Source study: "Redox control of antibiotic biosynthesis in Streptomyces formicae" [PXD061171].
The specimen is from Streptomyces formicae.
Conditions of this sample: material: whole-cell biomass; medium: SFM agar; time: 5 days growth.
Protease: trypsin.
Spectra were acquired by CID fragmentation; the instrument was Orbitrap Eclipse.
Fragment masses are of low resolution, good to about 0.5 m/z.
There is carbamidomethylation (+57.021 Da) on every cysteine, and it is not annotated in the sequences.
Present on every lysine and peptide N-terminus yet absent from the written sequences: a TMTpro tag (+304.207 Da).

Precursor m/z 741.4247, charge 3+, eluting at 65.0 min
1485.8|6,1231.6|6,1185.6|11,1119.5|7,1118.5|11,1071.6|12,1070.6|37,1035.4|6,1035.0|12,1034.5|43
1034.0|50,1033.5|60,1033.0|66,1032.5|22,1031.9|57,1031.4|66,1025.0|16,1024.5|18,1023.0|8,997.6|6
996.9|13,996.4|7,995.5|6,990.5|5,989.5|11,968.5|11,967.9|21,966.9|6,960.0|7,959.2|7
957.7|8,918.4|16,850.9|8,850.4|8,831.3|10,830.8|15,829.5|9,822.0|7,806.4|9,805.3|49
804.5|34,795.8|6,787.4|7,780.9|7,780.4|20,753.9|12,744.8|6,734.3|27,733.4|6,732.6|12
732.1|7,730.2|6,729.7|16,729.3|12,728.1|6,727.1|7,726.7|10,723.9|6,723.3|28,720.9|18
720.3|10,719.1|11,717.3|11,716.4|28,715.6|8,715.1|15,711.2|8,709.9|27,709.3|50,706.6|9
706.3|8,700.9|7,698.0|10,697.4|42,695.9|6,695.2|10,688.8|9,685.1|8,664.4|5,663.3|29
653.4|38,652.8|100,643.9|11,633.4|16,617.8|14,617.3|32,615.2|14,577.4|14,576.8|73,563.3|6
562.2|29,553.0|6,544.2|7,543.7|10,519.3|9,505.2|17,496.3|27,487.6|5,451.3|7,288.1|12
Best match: KNGEDLQLTPTELR [high, 99%]
Mods: only the fixed ones; Explained intensity: 24%; Bonds covered: 9 of 13; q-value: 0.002; Neutral mass: 2221.252 Da; Cleavage: one end was not made by the enzyme
Assignments: y2+ 288.1, y5+ 615.2, y6+ 716.4, y7+ 829.5, y8+ 957.7, y9+ 1070.6, y10+ 1185.6, y13+ 1485.8, b4++ 519.3, b5++ 576.8, b6++ 633.4, b7++ 697.4, b8++ 753.9, b9++ 804.5, b12++ 967.9, b13++ 1024.5, b12-H2O++ 959.2, a1+ 709.3, y6+ isotope 717.3, y9+ isotope 1071.6